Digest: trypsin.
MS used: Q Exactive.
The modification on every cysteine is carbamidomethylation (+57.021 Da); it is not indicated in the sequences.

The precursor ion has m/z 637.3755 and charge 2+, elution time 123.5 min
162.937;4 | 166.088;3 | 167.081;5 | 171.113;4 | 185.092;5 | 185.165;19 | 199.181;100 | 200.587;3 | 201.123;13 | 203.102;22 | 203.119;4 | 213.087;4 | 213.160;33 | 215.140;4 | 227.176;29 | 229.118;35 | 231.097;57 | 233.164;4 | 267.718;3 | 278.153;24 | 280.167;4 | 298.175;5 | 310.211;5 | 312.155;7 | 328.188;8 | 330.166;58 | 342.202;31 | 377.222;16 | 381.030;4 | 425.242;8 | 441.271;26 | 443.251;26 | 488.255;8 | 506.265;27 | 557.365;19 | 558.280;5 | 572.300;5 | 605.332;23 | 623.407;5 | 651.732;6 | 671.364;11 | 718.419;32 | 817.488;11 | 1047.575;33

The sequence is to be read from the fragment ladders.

The precursor's neutral mass is 1272.736 Da, given m/z 637.3755 and charge 2+.

y ladder, read from the C-terminal end, beginning with water plus a proton (19.018):
y2 278.153: +259.135 = a gap consistent with K + M
y3 377.222: +99.069 = V
y4 506.265: +129.043 = E
y5 605.332: +99.067 = V
y6 718.419: +113.087 = L/I
y7 817.488: +99.069 = V
y9 1047.575: +230.087 = a gap consistent with E + T
Difference between MH+ and the last y ion: 226.17 = a gap consistent with L/I + L/I

Combined: {226.17}{230.087}VLVEV{259.135}. These steps give only the mass of each gap. Mass does not tell L from I, so L stands for either.

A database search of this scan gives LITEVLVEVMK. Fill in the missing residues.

LI accounts for the 226.17 gap (calc. 226.168).
TE accounts for the 230.087 gap (calc. 230.090).
MK accounts for the 259.135 gap (calc. 259.135).
Total: 1272.736 Da calculated, 1272.736 Da from the precursor.

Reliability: secure, 99%
Annotated peaks: {"185.17": "int. VL-CO", "199.18": "a2", "201.12": "int. EV-CO", "203.10": "int. TE-CO", "213.09": "int. TE-H2O", "213.16": "int. VL", "215.14": "int. IT", "227.18": "b2", "229.12": "int. EV", "231.10": "int. TE", "278.15": "y2", "310.21": "b3-H2O", "312.16": "int. TEV-H2O", "328.19": "int. VEV", "330.17": "int. TEV", "342.20": "int. EVL", "377.22": "y3", "441.27": "int. EVLV", "443.25": "int. ITEV", "488.26": "y4-H2O", "506.27": "y4", "605.33": "y5", "718.42": "y6", "817.49": "y7", "1047.58": "y9"}